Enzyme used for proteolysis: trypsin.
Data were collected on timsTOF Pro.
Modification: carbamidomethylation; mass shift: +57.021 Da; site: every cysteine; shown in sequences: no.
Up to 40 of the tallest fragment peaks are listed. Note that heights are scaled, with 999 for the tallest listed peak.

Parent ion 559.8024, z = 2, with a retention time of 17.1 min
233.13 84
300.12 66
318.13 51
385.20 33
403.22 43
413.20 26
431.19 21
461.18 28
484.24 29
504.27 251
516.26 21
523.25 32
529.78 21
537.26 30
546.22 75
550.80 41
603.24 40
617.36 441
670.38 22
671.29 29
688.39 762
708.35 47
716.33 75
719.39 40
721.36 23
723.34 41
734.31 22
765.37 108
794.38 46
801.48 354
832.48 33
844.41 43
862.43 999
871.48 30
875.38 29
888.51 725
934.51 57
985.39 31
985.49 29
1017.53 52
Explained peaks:
504.27 → y4
617.36 → y5 +L
688.39 → y6 +A
801.48 → y7 +L
888.51 → y8 +S
318.13 → b3 +TES
670.38 → y6-H2O
871.48 → y8-NH3
300.12 → b3-H2O
413.20 → b4-H2O
484.24 → b5-H2O
550.80 → precursor-H2O²⁺
Likeliest peptide: TESLALTIDR
Confidence: secure
Could also be: none found
Mods: none
Molecular formula: C47H83N13O18
Monoisotopic mass: 1117.5979 Da
Matched intensity: 57%
Bonds covered: 5 of 9
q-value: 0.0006
Measured neutral mass: 1117.590 Da
Residues the ladder does not order: T1-E2, T7-R10